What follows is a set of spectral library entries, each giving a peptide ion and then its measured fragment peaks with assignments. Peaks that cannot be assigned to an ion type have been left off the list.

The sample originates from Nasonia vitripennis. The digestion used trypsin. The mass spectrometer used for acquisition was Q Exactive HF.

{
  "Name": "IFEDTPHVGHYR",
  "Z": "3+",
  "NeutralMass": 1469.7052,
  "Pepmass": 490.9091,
  "masses": [120.081, 233.165, 532.263, 433.225, 865.445, 679.318, 631.329, 175.119, 384.697, 136.076, 596.783, 605.786, 102.055, 597.277, 768.384, 110.071, 235.118, 261.159, 338.181, 249.122, 277.117, 541.263, 217.082, 1081.509, 483.746],
  "heights": [999, 568, 565, 563, 449, 419, 414, 380, 297, 294, 275, 255, 208, 181, 171, 163, 161, 150, 147, 130, 119, 118, 107, 92, 86],
  "ion": ["F immonium", "a2", "y4", "y7^2", "y7", "y11^2", "y5", "y1", "y6^2", "Y immonium", "y10-18^2", "y10^2", "E immonium", "y10-17^2", "y6", "H immonium", "internal PH", "b2", "y2", "internal FE-28", "internal FE", "y9^2", "internal DT", "y9", "y8^2"]
}
ID confidence: 99%

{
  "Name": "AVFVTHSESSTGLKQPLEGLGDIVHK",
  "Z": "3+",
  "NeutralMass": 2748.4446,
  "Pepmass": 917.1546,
  "masses": [1177.655, 1316.653, 786.905, 318.180, 838.476, 284.171, 1116.587, 1167.109, 1288.677, 777.893, 911.481, 1444.735, 1203.571, 1048.051, 967.523, 1128.544, 589.332, 1159.634, 383.239, 496.326, 1127.569, 644.850, 668.375, 1217.150, 958.455, 871.418, 1146.531, 1554.780, 1290.171, 655.351, 742.384, 1080.603, 417.250, 1216.641, 637.342, 1185.565, 201.123, 1027.473, 266.160, 1305.695],
  "heights": [999, 338, 271, 263, 196, 188, 182, 182, 177, 174, 147, 143, 137, 132, 127, 101, 94, 89, 85, 81, 80, 80, 78, 78, 76, 72, 70, 70, 69, 67, 43, 43, 42, 42, 40, 39, 39, 39, 38, 38],
  "ion": ["y11", "b13", "b15^2", "b3", "y8", "y2", "y21^2", "y22^2", "y12-17", "b15-18^2", "p-17^3", "b14", "b12", "y20^2", "y9", "b11-18", "y11^2", "y11-18", "y3", "y4", "b22^2", "y12-17^2", "y6", "y23^2 iso1", "b9", "b8", "b11", "b15-18", "y24^2", "b6", "b7", "y10", "b4", "y23^2", "b6-18", "b12-18", "internal VT", "b10-18", "y2-18", "y12"]
}
ID confidence: 99%

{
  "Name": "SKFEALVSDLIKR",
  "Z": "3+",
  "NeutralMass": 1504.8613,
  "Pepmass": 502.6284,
  "masses": [731.441, 830.510, 120.081, 645.874, 348.155, 175.119, 676.367, 216.134, 277.118, 529.381, 1014.630, 644.410, 416.302, 199.181, 249.123, 157.133, 943.591, 507.819, 366.224, 415.756, 563.282, 572.338, 303.214, 461.239, 363.203, 265.193, 198.123, 492.244, 185.129, 227.176, 314.170, 201.087, 775.428, 472.303, 173.093],
  "heights": [999, 531, 441, 390, 345, 328, 327, 310, 304, 277, 270, 255, 208, 207, 205, 181, 153, 149, 148, 130, 120, 112, 110, 109, 98, 97, 96, 95, 90, 78, 69, 64, 64, 61, 49],
  "ion": ["y6", "y7", "F immonium", "y11^2", "internal FEA", "y1", "b6", "b2", "internal FE", "y4", "y9", "y5", "y3", "internal LI-28", "internal FE-28", "internal AL-28", "y8", "y9^2", "y6^2", "y7^2", "b5", "y10^2", "y2", "internal FEAL", "b3", "y4^2", "b2-18", "b4", "internal AL", "internal LI", "internal EAL", "internal EA", "b7", "y8^2", "internal EA-28"]
}
ID confidence: 99%

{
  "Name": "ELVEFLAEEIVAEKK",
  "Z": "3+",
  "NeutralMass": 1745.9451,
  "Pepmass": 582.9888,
  "masses": [215.139, 1016.563, 945.524, 229.118, 233.164, 129.102, 574.354, 638.861, 816.482, 243.134, 475.288, 703.384, 565.326, 1129.638, 185.164, 249.123, 508.783, 277.118, 275.207, 694.375, 147.113, 201.123, 261.159, 324.191, 372.190, 225.123, 687.445, 376.188, 130.087, 143.118, 453.235, 752.915, 201.087, 390.203, 185.128, 171.113, 404.249, 213.160, 1276.714],
  "heights": [999, 909, 553, 539, 488, 447, 437, 390, 388, 352, 347, 320, 304, 301, 301, 285, 282, 274, 269, 266, 262, 254, 234, 209, 209, 201, 192, 191, 183, 159, 153, 121, 120, 118, 114, 112, 109, 101, 97],
  "ion": ["a2", "y9", "y8", "internal VE", "internal FL-28", "y1-18", "y5", "y11^2", "y7", "b2", "y4", "y12^2", "y10^2", "y10", "internal LV-28", "internal EF-28", "y9^2", "internal EF", "y2", "y12-18^2", "y1", "internal VE-28", "internal FL", "b3-18", "internal EFL-18", "b2-18", "y6", "internal VEF", "y1-17", "internal VA-28", "b4-18", "y13^2", "internal AE", "internal EFL", "internal LA", "internal VA", "y3", "internal LV", "y11"]
}
ID confidence: 99%

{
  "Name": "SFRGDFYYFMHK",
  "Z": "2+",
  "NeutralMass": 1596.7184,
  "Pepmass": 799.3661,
  "masses": [110.072, 1314.562, 284.171, 1286.566, 1183.519, 266.161, 120.081, 1036.448, 129.102, 136.076, 563.256, 147.113, 790.357, 873.384, 415.211, 1155.525, 269.106, 130.086, 726.317, 562.282, 207.113, 1008.456, 1451.622, 725.341, 391.208, 1207.522, 518.729, 710.328, 592.262],
  "heights": [999, 877, 586, 466, 448, 412, 371, 355, 346, 339, 226, 209, 206, 189, 179, 178, 150, 134, 132, 107, 101, 98, 68, 63, 59, 59, 51, 47, 45],
  "ion": ["H immonium", "b10", "y2", "a10", "b9", "y2-18", "F immonium", "b8", "y1-18", "Y immonium", "b5", "y1", "p-18^2", "b7", "y3", "a9", "internal MH", "y1-17", "b11^2", "y4", "a2", "a8", "b11", "y5", "b3", "y9", "b8^2", "b6", "b9^2"]
}
ID confidence: 99%